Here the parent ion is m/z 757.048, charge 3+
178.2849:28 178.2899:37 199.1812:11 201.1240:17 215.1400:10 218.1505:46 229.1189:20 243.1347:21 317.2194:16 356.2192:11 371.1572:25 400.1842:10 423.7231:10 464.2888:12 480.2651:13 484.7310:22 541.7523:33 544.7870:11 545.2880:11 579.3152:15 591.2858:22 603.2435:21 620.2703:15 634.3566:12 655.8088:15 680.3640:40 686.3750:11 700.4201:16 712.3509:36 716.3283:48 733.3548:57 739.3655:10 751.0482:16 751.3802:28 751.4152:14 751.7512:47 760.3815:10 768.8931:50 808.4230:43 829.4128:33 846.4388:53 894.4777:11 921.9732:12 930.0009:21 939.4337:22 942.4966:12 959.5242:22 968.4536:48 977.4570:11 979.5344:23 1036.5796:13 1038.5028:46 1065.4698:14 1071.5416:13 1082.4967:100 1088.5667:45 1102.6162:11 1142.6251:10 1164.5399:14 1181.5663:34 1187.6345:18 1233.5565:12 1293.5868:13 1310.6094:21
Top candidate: IDGNYGIILEVNC(cam)QTDFVAK (confident, 99%)
Mods: carbamidomethylation on C13; Chemical formula: C100H157N25O33S; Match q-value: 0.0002; Protein's organism: Escherichia coli; Measured neutral mass: 2268.122 Da; Residues the ladder does not order: I1-D2, G3-N4, Y5-G6, A19-K20
Interpreted peaks:
| m/z | ion |
|---|---|
| 201.1240 | a2 |
| 215.1400 | int. LE-28 |
| 218.1505 | y2 |
| 229.1189 | b2 |
| 243.1347 | int. LE |
| 317.2194 | y3 |
| 356.2192 | int. ILE |
| 400.1842 | b4 |
| 464.2888 | y4 |
| 484.7310 | y8^2+ |
| 541.7523 | y9^2+ |
| 579.3152 | y5 |
| 591.2858 | y10^2+ |
| 603.2435 | b6-17 |
| 620.2703 | b6 |
| 655.8088 | y11^2+ |
| 680.3640 | y6 |
| 712.3509 | y12^2+ |
| 716.3283 | b7-17 |
| 733.3548 | b7 |
| 751.0482 | p-18^3+ |
| 751.3802 | p-18^3+ 13C |
| 760.3815 | y13-17^2+ |
| 768.8931 | y13^2+ |
| 808.4230 | y7 |
| 829.4128 | b8-17 |
| 846.4388 | b8 |
| 942.4966 | b9-17 |
| 959.5242 | b9 |
| 968.4536 | y8 |
| 1065.4698 | y9-17 |
| 1071.5416 | b10-17 |
| 1082.4967 | y9 |
| 1088.5667 | b10 |
| 1164.5399 | y10-17 |
| 1181.5663 | y10 |
| 1187.6345 | b11 |
| 1293.5868 | y11-17 |
| 1310.6094 | y11 |

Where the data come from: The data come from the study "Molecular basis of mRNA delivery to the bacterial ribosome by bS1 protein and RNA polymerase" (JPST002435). Source species: Escherichia coli. Sample details: fraction: peptide SEC fraction 8. Cleaved with trypsin. Instrument and fragmentation method: Orbitrap Fusion Lumos, HCD.